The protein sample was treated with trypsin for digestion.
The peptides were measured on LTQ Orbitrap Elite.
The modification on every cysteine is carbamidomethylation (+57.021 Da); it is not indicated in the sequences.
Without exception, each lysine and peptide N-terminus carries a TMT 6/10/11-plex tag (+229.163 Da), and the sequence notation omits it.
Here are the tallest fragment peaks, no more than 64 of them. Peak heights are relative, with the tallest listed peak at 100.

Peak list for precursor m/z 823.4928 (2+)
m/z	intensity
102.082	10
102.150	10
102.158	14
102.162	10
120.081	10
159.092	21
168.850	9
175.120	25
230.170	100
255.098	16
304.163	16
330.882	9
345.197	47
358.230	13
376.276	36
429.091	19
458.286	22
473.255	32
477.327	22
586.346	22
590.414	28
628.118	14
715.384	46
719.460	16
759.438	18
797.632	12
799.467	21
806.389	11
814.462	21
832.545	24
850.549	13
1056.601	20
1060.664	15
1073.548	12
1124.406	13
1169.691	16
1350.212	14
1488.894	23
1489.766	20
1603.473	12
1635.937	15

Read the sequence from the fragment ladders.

The precursor's neutral mass is 1644.971 Da, given m/z 823.4928 and charge 2+.

y ladder (C-terminus first), start = water + proton (19.018):
y1 376.276: +357.258 = K(+229.16)
y2 477.327: +101.051 = T
y3 590.414: +113.087 = L/I
y4 719.460: +129.046 = E
y5 832.545: +113.085 = L/I
y7 1060.664: +228.119 = perhaps D + L/I, or E + V (order unknown)
Difference between MH+ and the last y ion: 585.31 = a gap, left open

Series: b; read from: N-terminus; start: a proton (1.007):
b1 345.197: +344.190 = D with the terminal +229.16
b2 458.286: +113.089 = L/I
b3 586.346: +128.060 = Q
b4 715.384: +129.038 = E
b5 814.462: +99.078 = V
b7 1056.601: +242.139 = perhaps E + L/I (order unknown)
b8 1169.691: +113.090 = L/I
Mass difference, last b ion to MH+ minus H2O: 458.28 = a gap, left open

It matches DLQEVIELTK, which is 1644.970 Da by calculation. The steps do not tell L from I, so the letters chosen there are not shown by the ladders.

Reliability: 99%
Peak identities: 345.197: b1, 376.276: y1, 458.286: b2, 477.327: y2, 586.346: b3, 590.414: y3, 715.384: b4, 719.460: y4, 814.462: b5, 832.545: y5, 1056.601: b7, 1060.664: y7, 1169.691: b8